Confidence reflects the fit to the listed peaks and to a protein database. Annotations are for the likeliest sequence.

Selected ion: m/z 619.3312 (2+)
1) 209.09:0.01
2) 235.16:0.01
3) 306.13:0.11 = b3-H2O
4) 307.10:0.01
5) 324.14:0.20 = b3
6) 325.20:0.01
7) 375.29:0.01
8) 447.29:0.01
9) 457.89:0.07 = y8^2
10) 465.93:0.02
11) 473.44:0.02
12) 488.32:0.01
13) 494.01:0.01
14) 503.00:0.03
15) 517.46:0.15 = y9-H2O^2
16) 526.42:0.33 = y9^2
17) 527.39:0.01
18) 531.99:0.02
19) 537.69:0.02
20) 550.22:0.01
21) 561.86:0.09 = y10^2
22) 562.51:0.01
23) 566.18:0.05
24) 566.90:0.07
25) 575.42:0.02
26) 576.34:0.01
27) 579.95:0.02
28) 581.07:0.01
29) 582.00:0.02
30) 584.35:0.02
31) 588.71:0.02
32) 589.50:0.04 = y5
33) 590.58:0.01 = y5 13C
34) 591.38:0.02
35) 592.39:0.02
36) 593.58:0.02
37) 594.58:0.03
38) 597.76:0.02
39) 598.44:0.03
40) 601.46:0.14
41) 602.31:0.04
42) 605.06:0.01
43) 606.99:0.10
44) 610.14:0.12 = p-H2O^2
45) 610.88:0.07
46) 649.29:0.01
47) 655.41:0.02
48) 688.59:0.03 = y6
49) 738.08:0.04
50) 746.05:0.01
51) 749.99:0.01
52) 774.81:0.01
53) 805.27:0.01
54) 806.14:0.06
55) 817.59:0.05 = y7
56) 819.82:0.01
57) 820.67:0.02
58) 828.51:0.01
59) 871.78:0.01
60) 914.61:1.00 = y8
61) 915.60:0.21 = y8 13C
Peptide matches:
* DAHPEVTLTVR (99%)
Mods: none
Precursor mass error: +1.3 ppm
Intensity explained: 66%
Bond coverage: 6 of 10
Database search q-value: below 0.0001
Species: Staphylococcus aureus
Stretches of unproven order: T7-R11

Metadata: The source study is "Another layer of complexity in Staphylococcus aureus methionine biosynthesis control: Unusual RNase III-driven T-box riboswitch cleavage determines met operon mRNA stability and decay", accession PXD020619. Organism: Staphylococcus aureus subsp. aureus str. Newman. Enzyme used for proteolysis: trypsin. The spectra were recorded with CID fragmentation. Expect fragment mass errors of up to 0.5 m/z.